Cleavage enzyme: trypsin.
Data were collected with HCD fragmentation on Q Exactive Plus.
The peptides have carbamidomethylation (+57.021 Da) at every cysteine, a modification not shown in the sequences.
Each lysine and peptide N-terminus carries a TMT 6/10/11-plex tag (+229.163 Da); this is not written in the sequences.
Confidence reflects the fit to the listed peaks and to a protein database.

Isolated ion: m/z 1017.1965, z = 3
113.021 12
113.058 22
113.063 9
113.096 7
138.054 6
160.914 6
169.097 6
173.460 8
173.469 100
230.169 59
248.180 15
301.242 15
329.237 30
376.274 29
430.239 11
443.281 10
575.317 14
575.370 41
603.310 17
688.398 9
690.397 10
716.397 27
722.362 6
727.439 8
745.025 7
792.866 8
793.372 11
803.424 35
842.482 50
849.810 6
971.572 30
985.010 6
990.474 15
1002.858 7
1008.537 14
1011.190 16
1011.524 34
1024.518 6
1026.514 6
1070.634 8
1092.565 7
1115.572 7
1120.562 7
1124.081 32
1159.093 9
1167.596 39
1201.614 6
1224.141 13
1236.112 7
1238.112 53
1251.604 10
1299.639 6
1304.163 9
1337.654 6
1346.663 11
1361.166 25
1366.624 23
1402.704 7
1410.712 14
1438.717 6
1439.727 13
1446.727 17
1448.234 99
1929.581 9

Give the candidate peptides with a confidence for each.
VNCISPGYMDTELNRVPALDAQK
How sure: high, 99%

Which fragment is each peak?
169.097 int(PA) | 230.169 cleaved tag | 301.242 a1 | 329.237 b1 | 376.274 y1 | 443.281 b2 | 575.317 a3 | 575.370 y3 | 603.310 b3 | 688.398 a4 | 690.397 y4 | 716.397 b4 | 727.439 y11 2+ | 803.424 b5 | 842.482 y13 2+ | 971.572 y7 | 990.474 b15 2+ | 1011.190 precursor-H2O 3+ | 1011.524 precursor-NH3 3+ | 1070.634 y8 | 1092.565 a8 | 1115.572 y18-NH3 2+ | 1120.562 b8 | 1159.093 y19-NH3 2+ | 1167.596 y19 2+ | 1224.141 y20 2+ | 1238.112 b20 2+ | 1251.604 b9 | 1304.163 y21 2+ | 1337.654 b22 2+ | 1361.166 y22 2+ | 1366.624 b10

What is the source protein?
Uncharacterized protein (CTHT_0044120, G0S908, Chaetomium thermophilum), residues 265 to 287.